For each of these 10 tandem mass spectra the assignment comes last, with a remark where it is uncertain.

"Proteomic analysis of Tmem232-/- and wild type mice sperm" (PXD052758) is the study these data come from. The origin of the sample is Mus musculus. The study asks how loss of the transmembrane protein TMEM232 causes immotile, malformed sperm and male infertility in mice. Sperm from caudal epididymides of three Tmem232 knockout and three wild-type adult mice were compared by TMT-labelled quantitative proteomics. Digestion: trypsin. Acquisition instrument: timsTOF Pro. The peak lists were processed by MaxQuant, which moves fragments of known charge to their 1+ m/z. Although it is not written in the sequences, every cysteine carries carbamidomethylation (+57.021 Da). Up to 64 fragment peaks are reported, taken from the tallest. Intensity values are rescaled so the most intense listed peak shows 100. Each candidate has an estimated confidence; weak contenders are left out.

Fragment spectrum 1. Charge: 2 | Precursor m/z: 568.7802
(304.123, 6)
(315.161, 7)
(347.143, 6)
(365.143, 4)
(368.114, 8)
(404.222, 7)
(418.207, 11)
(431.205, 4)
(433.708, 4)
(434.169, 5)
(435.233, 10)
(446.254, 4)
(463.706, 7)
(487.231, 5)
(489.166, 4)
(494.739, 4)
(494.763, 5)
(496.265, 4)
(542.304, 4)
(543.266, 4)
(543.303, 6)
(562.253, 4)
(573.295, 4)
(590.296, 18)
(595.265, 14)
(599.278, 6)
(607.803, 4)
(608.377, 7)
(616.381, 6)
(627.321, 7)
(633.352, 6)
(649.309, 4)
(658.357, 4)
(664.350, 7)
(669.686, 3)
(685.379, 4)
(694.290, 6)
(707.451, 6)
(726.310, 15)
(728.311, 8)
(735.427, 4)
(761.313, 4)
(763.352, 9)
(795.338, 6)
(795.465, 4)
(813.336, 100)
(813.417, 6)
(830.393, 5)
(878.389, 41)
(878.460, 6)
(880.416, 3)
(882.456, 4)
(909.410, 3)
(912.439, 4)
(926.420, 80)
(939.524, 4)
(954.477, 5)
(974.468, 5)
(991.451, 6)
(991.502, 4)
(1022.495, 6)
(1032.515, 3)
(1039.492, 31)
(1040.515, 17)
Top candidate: PLISMCPYR
P(correct): 0.99
Mods: only the fixed ones
Precursor mass error: -5.3 ppm
Explained intensity: 47%
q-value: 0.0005
Source protein: Decorin (Dcn, P28654)
Protein's organism: Mus musculus
Observed mass: 1135.546 Da
Assigned peaks: 418.207 = y3-NH3, 435.233 = y3, 463.706 = y7^2, 542.304 = b5, 595.265 = y4, 726.310 = y5, 795.338 = y6-H2O, 813.336 = y6, 909.410 = y7-NH3, 926.420 = y7, 1022.495 = y8-NH3, 1039.492 = y8

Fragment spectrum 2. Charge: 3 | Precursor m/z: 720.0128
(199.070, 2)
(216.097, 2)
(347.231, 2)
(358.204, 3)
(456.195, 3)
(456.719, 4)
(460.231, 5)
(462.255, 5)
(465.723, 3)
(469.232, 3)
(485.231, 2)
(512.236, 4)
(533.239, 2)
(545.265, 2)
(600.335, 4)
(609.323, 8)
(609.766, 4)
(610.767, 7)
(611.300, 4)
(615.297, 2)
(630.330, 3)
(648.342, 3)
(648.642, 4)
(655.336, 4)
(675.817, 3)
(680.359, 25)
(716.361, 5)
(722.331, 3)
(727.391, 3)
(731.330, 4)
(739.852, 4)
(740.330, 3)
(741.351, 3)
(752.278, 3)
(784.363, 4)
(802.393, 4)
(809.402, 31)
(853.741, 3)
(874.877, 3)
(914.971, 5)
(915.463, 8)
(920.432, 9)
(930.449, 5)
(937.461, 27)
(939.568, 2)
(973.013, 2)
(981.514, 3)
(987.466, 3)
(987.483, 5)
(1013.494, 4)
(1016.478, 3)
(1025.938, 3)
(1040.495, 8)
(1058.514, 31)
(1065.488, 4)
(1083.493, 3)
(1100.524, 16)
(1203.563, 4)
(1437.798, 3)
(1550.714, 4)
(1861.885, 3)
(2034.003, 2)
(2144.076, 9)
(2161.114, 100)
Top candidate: KQTIEN[Deamidated]SQGAYQEAFDISK
P(correct): 0.95
Mods: deamidation on N6
Precursor mass error: -2.8 ppm
Explained intensity: 49%
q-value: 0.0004
Source protein: 14-3-3 protein theta (Ywhaq, P68254)
Protein's organism: Mus musculus
Observed mass: 2157.017 Da
Assigned peaks: 216.097 = internal SQ, 347.231 = y3, 358.204 = b3, 456.719 = b8-H2O^2, 460.231 = y8-H2O^2, 462.255 = y4, 465.723 = b8^2, 469.232 = y8^2, 485.231 = b9-H2O^2, 600.335 = b5, 609.323 = y5, 611.300 = b11^2, 680.359 = y6, 722.331 = y13^2, 731.330 = b13-NH3^2, 739.852 = b13^2, 802.393 = b7, 809.402 = y7, 920.432 = y8-NH3, 930.449 = b8, 937.461 = y8, 987.466 = b9, 1040.495 = b10-H2O, 1058.514 = b10, 1083.493 = y9-NH3, 1100.524 = y9, 1203.563 = b11-H2O

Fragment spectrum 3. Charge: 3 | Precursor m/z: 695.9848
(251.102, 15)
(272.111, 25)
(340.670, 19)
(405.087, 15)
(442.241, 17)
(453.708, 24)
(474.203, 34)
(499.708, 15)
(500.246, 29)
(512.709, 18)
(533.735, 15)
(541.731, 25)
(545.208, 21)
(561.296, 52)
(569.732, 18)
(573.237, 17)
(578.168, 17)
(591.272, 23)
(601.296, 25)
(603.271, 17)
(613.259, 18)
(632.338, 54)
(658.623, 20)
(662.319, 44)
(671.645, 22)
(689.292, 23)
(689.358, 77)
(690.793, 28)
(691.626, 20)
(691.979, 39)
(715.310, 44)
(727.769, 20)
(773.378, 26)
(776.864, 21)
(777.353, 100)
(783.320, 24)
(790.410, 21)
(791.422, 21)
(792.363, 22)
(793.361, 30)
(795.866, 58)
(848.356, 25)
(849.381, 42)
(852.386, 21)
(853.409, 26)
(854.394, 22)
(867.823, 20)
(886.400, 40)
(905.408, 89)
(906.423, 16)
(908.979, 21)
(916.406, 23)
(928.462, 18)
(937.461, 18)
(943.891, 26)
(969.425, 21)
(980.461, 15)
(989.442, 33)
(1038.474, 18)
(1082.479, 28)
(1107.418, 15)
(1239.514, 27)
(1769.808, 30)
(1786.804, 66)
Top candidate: GEISSHELN[Deamidated]NVQDNEMLR
P(correct): 0.30
Other contenders: GEISSHELNN[Deamidated]VQDNEMLR (0.30)
The fragments leave the site open.
Observed mass: 2084.933 Da
Assigned peaks (best match): 541.731 = b10^2, 591.272 = b11^2, 662.319 = y5, 777.353 = y6, 853.409 = b8, 905.408 = y7, 1082.479 = b10, 1769.808 = y15-NH3, 1786.804 = y15

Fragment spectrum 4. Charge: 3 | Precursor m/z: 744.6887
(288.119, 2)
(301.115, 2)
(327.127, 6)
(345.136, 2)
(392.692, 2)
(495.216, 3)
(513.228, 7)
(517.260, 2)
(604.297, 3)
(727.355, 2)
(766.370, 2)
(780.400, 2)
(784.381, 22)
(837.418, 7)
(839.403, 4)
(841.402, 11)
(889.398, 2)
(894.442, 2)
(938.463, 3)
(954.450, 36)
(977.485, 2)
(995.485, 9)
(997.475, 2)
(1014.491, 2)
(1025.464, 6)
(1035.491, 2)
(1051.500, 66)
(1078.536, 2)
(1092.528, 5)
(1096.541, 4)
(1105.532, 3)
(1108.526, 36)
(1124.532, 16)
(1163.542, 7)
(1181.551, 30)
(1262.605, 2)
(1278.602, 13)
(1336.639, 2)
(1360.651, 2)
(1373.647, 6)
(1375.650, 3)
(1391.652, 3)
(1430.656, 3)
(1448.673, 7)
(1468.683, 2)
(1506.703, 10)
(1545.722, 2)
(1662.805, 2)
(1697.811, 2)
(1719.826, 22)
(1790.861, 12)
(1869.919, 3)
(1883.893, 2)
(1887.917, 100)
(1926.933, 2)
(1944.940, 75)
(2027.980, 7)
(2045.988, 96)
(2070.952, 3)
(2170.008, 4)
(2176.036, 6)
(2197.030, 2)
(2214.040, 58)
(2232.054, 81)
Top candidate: unknown
Observed mass: 2231.044 Da

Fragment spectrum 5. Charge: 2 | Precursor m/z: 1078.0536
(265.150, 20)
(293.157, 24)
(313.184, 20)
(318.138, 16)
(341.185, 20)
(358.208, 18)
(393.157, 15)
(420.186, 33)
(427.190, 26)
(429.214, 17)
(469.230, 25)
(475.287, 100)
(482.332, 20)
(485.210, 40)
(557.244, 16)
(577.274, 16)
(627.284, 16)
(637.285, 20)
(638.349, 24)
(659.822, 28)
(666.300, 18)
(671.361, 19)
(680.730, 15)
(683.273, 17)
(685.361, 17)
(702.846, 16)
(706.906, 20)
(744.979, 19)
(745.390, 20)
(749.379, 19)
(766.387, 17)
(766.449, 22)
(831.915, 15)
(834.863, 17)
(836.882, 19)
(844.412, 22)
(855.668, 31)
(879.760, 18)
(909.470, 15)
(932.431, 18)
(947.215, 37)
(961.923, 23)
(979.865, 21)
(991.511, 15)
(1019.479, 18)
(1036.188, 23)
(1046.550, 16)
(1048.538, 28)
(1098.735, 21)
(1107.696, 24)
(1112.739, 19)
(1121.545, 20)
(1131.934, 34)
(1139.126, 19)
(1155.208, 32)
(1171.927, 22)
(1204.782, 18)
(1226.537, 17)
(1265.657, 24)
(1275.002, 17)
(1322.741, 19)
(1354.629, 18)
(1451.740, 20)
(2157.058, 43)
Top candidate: SWQTAASTVSASNLIYPIFV
P(correct): 0.85
Mods: none
Precursor mass error: -3.3 ppm
Explained intensity: 19%
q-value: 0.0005
Source protein: Delta-aminolevulinic acid dehydratase (Alad, P10518)
Protein's organism: Mus musculus
Observed mass: 2154.093 Da
Assigned peaks: 265.150 = y2, 475.287 = y4, 485.210 = b4-H2O, 557.244 = b5-NH3, 627.284 = b6-H2O, 638.349 = y5, 932.431 = b9, 1019.479 = b10, 1322.741 = y12

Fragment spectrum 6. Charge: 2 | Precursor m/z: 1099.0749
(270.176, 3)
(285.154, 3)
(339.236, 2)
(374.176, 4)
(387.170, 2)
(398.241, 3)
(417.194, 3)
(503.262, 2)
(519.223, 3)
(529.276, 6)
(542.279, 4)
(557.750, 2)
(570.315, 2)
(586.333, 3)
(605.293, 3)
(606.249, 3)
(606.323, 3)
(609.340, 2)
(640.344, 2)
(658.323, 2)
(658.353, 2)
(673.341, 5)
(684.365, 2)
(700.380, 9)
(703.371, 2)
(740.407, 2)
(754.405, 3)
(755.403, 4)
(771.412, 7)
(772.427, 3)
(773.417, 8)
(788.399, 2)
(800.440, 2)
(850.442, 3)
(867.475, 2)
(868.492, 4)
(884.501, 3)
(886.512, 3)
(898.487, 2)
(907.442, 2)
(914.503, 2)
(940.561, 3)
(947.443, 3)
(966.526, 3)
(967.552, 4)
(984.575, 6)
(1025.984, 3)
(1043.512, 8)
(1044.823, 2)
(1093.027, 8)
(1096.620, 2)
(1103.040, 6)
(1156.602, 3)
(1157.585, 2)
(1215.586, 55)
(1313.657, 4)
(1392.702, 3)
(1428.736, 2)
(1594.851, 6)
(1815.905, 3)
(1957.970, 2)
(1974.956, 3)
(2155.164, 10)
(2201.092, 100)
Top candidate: NVAIMK[Carbamyl]AIVPGIVQNSPDCK
P(correct): 0.40
Observed mass: 2196.135 Da
Assigned peaks: 285.154 = b3, 398.241 = b4, 519.223 = y4, 529.276 = b5, 606.249 = y5, 700.380 = b6, 754.405 = b7-NH3, 771.412 = b7, 867.475 = b8-NH3, 884.501 = b8, 947.443 = y8, 966.526 = b9-NH3, 1313.657 = y12

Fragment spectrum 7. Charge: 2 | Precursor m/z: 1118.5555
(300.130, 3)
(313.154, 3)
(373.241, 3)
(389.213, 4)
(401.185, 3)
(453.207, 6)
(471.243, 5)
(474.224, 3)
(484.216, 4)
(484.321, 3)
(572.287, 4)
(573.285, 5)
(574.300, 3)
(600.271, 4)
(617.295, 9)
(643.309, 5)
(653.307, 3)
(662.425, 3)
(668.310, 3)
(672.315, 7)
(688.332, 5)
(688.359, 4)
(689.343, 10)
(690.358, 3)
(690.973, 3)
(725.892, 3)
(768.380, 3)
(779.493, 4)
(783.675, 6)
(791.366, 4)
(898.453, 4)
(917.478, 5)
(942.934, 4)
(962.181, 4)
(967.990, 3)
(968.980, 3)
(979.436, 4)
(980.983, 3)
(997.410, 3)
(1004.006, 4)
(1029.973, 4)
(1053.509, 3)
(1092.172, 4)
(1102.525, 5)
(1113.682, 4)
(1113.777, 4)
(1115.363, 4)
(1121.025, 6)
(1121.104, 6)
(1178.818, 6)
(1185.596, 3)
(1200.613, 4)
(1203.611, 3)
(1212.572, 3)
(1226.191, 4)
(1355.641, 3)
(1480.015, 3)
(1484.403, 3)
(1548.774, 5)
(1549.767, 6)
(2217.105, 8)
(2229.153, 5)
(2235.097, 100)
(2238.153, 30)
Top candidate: unassigned
Observed mass: 2235.096 Da

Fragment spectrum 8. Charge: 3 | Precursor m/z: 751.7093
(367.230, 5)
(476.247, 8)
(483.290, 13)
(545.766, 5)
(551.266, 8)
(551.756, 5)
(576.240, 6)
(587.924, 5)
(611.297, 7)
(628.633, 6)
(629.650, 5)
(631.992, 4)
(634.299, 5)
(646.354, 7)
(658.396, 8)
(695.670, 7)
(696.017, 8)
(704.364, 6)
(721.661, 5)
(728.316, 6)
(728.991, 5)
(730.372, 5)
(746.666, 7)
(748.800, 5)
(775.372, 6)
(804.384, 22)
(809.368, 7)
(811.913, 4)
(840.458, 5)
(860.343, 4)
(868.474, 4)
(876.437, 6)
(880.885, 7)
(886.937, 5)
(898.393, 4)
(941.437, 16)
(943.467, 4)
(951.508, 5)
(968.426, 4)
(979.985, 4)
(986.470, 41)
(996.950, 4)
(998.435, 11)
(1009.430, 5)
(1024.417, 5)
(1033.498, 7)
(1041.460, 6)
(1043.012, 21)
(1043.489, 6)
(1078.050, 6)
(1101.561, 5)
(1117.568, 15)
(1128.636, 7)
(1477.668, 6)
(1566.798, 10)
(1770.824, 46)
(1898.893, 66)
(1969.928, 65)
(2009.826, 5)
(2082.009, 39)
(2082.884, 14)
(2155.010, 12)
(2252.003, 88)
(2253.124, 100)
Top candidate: VALAQYSDALHN[Deamidated]EFQLGTFK
P(correct): 0.50
Observed mass: 2252.106 Da
Assigned peaks: 476.247 = y8-H2O^2, 483.290 = b5, 611.297 = y10^2, 634.299 = b12-NH3^2, 646.354 = b6, 804.384 = y14^2, 840.458 = y7, 941.437 = y16-NH3^2, 1033.498 = y18-NH3^2, 1770.824 = y15, 1898.893 = y16, 1969.928 = y17, 2253.124 = parent

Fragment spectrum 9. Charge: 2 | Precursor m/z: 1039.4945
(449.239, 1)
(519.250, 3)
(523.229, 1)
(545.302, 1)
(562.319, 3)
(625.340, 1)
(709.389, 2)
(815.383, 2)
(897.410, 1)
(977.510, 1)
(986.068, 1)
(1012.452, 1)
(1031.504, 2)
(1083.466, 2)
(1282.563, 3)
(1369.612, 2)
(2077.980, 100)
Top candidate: TLAYLFSGAAAAAEAESGGGGGK plus a sodium ion in place of a proton (+21.982 Da), site not determined
P(correct): 0.40
Observed mass: 2076.974 Da
Assigned peaks: 449.239 = b4, 519.250 = y7, 562.319 = b5, 709.389 = b6, 815.383 = y19^2, 977.510 = b10-H2O, 1083.466 = y13, 1282.563 = y16, 1369.612 = y17, 2077.980 = parent

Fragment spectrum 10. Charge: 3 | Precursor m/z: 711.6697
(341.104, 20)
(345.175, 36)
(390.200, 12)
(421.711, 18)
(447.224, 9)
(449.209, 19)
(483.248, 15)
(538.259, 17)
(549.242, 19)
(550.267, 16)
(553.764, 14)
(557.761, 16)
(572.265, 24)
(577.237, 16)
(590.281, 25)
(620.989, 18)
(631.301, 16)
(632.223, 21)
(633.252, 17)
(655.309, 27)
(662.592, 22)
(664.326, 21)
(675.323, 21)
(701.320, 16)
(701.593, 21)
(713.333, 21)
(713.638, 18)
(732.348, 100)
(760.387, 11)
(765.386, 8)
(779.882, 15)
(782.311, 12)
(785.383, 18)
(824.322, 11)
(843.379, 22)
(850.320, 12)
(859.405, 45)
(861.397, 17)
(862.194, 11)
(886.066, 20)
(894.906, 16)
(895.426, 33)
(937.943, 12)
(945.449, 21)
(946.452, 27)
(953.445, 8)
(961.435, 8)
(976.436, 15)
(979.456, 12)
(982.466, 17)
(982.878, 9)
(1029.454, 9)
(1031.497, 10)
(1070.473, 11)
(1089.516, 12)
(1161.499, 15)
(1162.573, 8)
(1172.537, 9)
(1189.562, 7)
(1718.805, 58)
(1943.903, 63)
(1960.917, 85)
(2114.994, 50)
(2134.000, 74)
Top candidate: ATATALDHYSELQGN[Deamidated]GLNEK
P(correct): 0.85
Mods: deamidation on N15
Precursor mass error: -7.0 ppm
Explained intensity: 33%
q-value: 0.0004
Source protein: Nesprin-2 (Syne2, Q6ZWQ0)
Protein's organism: Mus musculus
Observed mass: 2131.987 Da
Assigned peaks: 345.175 = b4, 390.200 = y3, 421.711 = y8-H2O^2, 675.323 = y6, 732.348 = y7, 843.379 = y8-NH3, 859.405 = y15^2, 894.906 = y16^2, 945.449 = y17^2, 1031.497 = b10, 1172.537 = y11-NH3, 1189.562 = y11, 1943.903 = y18-NH3, 1960.917 = y18